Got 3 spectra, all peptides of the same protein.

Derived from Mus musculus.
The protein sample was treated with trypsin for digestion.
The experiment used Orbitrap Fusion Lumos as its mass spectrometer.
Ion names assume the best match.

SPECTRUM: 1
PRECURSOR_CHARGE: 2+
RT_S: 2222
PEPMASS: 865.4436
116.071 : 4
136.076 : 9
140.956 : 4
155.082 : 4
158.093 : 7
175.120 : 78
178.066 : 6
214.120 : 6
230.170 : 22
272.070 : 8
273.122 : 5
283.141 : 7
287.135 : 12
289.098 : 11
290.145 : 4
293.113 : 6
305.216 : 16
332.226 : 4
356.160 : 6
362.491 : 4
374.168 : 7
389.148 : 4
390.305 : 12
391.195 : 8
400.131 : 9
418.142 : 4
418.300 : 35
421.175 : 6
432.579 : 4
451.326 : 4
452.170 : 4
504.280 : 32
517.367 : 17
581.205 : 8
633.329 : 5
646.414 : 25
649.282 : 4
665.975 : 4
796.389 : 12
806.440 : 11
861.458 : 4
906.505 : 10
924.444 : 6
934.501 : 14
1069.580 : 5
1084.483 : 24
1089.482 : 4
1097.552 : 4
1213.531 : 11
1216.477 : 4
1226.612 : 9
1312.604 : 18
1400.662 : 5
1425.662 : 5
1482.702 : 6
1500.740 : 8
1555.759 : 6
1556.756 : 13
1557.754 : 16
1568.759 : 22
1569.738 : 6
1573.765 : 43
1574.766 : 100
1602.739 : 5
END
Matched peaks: 175.120 = y1; 418.300 = b1; 504.280 = y4; 646.414 = b3; 1084.483 = y8; 1312.604 = y10; 517.367 = b2; 305.216 = tag ion; 934.501 = b5; 796.389 = y6; 390.305 = a1; 289.098 = int(C[+57.0215]Q); 1213.531 = y9; 806.440 = b4; 906.505 = a5; 136.076 = immonium Y; 1226.612 = b7; 400.131 = int(EC[+57.0215]Q-H2O); 391.195 = y3; 581.205 = int(EC[+57.0215]QY); 374.168 = y3-NH3; 158.093 = y1-NH3; 293.113 = int(YE); 421.175 = int(QYE); 1555.759 = b10; 924.444 = y7; 273.122 = y2-NH3; 633.329 = y5; 1097.552 = b6; 418.142 = int(EC[+57.0215]Q); 290.145 = y2; 389.148 = int(VEC[+57.0215])
Proposed sequence: [+304.2071]-LVEC[+57.0215]QYELTDR
Estimated confidence: firm, 99%

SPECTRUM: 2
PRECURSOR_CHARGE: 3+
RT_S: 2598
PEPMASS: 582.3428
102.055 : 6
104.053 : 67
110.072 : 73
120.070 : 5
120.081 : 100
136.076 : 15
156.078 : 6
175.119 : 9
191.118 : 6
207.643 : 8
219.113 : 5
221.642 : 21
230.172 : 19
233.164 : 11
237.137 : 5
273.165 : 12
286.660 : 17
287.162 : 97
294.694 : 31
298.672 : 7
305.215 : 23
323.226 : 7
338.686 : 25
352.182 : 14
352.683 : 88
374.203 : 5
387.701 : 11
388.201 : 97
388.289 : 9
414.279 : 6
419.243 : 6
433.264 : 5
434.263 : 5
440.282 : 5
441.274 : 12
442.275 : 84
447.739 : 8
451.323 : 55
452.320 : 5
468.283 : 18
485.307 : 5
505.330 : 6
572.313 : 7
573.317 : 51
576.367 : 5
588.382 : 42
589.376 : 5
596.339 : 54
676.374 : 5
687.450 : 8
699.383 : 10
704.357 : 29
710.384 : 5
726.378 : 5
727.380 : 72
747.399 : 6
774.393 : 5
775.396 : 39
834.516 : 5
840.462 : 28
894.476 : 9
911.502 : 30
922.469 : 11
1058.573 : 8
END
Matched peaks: 120.081 = immonium F; 110.072 = immonium H; 727.380 = b3; 104.053 = immonium M; 451.323 = y1; 596.339 = b2; 588.382 = y2; 294.694 = y2^2+; 911.502 = b5; 840.462 = b4; 305.215 = tag ion; 468.283 = b1; 136.076 = immonium Y; 699.383 = a3; 894.476 = b5-NH3; 687.450 = y3; 1058.573 = b6; 191.118 = int(AF-CO); 219.113 = int(AF); 237.137 = int(VH); 440.282 = a1; 834.516 = y4
Proposed sequence: [+304.2071]-YQMLAFVHK[+304.2071]
Estimated confidence: firm, 99%

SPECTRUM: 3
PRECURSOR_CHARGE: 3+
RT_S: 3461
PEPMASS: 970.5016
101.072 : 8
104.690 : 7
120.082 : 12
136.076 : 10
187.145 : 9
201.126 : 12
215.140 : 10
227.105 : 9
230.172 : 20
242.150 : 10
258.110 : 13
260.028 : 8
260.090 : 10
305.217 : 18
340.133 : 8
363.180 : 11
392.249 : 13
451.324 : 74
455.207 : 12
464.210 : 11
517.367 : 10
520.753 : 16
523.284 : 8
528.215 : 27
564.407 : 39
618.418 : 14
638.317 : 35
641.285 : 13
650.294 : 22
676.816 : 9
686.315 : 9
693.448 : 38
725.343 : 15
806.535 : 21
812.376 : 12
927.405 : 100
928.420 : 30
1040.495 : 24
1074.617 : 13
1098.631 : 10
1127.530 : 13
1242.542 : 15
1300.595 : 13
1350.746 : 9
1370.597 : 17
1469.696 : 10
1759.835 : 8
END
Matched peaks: 927.405 = b6; 451.324 = y1; 564.407 = y2; 693.448 = y3; 638.317 = b3; 1040.495 = b7; 806.535 = y4; 305.217 = tag ion; 1370.597 = b11; 725.343 = b4; 1242.542 = b9; 392.249 = b1; 1127.530 = b8; 258.110 = int(QE); 812.376 = b5; 242.150 = int(LQ); 1469.696 = b12; 136.076 = immonium Y; 1098.631 = y6; 260.090 = int(SDG); 215.140 = int(TL); 187.145 = int(TL-CO); 523.284 = b2; 101.072 = immonium Q
Proposed sequence: [+304.2071]-SMDSSDLSDGAVTLQEYLELK[+304.2071]
Estimated confidence: good, 90%

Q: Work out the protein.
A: ARF GTPase-activating protein GIT1 (Git1, Q68FF6).

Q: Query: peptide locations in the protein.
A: YQMLAFVHK (111-119), LVECQYELTDR (219-229), SMDSSDLSDGAVTLQEYLELK (419-439).

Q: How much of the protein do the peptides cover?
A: 41 of its 770 residues (5%).